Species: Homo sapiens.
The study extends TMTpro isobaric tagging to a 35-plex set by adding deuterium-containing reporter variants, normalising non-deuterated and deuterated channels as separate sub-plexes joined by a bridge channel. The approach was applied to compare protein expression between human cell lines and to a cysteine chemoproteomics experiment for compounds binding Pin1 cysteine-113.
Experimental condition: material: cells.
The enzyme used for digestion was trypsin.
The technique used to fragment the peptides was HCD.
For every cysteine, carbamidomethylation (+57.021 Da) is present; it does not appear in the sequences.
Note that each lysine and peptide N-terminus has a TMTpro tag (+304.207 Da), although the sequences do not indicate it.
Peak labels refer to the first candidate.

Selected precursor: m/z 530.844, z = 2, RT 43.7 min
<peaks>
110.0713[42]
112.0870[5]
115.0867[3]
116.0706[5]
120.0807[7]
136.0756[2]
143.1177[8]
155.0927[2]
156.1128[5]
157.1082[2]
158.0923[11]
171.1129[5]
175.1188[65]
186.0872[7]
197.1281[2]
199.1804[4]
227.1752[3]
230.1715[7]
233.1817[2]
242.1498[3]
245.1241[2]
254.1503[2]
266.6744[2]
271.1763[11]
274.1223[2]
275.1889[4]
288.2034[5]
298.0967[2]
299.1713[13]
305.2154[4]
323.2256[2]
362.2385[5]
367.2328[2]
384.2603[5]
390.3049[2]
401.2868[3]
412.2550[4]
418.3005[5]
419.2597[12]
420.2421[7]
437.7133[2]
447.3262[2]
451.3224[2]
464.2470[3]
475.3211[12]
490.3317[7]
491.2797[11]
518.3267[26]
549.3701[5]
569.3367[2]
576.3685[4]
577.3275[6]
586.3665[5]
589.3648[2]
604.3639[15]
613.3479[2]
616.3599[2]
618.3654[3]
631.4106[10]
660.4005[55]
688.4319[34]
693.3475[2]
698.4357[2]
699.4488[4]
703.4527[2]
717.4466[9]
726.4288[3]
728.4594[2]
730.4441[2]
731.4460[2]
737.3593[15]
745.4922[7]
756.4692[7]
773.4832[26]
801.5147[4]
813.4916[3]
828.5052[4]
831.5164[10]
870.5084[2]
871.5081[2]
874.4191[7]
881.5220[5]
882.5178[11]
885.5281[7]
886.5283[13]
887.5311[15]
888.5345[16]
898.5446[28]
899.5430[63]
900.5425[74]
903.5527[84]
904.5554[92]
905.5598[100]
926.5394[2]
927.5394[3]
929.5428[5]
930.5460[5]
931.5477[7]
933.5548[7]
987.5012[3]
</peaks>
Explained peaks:
  175.1188 y1 +R
  288.2034 y2 +I
  401.2868 y3 +L
  586.3665 y5 +GQ
  699.4488 y6 +L
  362.2385 b1 +G
  475.3211 b2 +L
  660.4005 b4 +GQ
  773.4832 b5 +L
  157.1082 y1-H2O
  158.0923 y1-NH3
  271.1763 y2-NH3
  384.2603 y3-NH3
  569.3367 y5-NH3
  447.3262 a2
  745.4922 a5
  112.0870 imm(R-NH3)
  305.2154 intact tag
Candidates:
* GLGQLIR [good]
Mods: only the fixed ones
Formula: C41[13C]7H86N12[15N]2O12
Backbone bonds with an ion: 5 of 6
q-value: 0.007
Source protein: Telomere-associated protein RIF1 (RIF1, Q5UIP0)
Position in protein: 2317-2323
Organism: Homo sapiens
Stretches of unproven order: G3-Q4